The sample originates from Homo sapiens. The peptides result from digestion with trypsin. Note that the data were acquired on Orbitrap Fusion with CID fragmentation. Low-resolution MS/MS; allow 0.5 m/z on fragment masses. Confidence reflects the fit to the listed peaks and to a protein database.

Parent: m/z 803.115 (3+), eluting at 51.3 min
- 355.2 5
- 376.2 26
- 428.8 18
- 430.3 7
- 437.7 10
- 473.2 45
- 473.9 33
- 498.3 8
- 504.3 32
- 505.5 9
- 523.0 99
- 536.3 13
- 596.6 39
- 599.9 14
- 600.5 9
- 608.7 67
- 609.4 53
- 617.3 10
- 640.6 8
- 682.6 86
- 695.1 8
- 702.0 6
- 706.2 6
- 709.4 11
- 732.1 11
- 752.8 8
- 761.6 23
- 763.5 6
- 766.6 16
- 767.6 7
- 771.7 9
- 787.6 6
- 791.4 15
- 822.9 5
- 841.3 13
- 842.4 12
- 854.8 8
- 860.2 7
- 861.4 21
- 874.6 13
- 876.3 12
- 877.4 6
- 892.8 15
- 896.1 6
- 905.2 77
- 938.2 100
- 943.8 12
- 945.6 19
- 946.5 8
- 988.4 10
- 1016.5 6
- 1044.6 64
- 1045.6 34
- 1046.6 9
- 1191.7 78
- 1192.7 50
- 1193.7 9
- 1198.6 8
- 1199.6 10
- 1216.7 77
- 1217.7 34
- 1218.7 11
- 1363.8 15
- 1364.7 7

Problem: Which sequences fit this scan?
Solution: (+229.16)-TVPISFAVFPNEDGSLQK(+229.16)
Confidence in the match: 0.99

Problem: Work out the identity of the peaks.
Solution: 523.0 b8^2, 682.6 y10^2, 1191.7 b9, 1216.7 y9, 608.7 y9^2, 1044.6 b8, 1192.7 b9+i, 596.6 b9^2, 1045.6 b8+i, 1217.7 y9+i, 504.3 y2, 376.2 y1, 761.6 y5, 945.6 b7, 766.6 b12^2, 1363.8 y10, 599.9 y9-18^2, 874.6 b6, 841.3 y13^2, 709.4 b5-18, 732.1 y11^2, 617.3 y3, 946.5 b7+i, 1364.7 y10+i, 430.3 b2, 896.1 b15^2, 702.0 b11^2, 1016.5 b17^2

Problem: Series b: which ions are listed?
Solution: b2, b6, b7, b8, b9, b11, b12, b15 and b17.

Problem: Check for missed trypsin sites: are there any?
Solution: No missed sites.